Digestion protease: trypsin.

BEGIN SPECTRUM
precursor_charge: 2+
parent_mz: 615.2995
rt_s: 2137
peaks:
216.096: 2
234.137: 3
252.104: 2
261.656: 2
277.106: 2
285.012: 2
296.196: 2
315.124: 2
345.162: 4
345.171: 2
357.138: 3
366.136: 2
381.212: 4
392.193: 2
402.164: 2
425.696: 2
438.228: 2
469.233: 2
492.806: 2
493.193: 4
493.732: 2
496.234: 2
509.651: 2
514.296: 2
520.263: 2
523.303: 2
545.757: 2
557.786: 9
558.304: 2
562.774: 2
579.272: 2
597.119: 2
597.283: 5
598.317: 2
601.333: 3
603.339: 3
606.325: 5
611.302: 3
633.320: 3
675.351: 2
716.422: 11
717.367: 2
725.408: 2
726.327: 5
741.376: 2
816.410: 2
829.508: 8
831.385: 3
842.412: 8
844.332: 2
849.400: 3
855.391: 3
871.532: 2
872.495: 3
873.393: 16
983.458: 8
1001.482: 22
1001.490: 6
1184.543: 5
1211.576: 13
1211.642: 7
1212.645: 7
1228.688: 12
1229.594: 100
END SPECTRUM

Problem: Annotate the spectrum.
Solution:
m/z 381.212: y3 +FSK
m/z 496.234: y4 +D
m/z 597.283: y5 +T
m/z 726.327: y6 +E
m/z 873.393: y7 +F
m/z 1001.490: y8 +K
m/z 557.786: y9^2+ +L
m/z 633.320: b5
m/z 849.400: b7 +TD
m/z 579.272: y5-18
m/z 855.391: y7-18
m/z 831.385: b7-18
m/z 1229.594: p

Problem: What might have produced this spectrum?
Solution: DLKFETDFSK
Confidence in the match: 0.99